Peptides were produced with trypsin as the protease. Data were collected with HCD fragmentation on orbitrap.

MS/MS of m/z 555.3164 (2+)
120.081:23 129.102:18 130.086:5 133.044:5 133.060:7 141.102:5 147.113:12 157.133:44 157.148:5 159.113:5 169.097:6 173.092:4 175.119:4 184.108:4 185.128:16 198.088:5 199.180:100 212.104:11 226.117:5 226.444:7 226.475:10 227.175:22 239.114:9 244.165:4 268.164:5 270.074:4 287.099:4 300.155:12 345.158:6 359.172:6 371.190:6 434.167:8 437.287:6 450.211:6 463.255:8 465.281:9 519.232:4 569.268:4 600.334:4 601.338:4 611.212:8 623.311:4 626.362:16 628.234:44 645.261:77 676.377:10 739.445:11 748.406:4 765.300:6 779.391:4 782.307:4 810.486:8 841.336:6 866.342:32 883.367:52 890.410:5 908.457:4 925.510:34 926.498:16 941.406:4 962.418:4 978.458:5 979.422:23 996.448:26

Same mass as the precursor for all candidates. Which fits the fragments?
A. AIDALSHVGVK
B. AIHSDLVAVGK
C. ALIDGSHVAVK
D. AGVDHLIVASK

A, sequence AIDALSHVGVK. Ion matches (b and y): 9 for A, 4 for B, 4 for C and 1 for D.

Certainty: very likely
Fragment ions: y1 +K (147.113); y6 (626.362); y7 +L (739.445); y8 +A (810.486); y9 +D (925.510); y9^2+ (463.255); b2 +AI (185.128); b3 +D (300.155); b4 +A (371.190); y1-18 (129.102); y1-17 (130.086); a2 (157.133)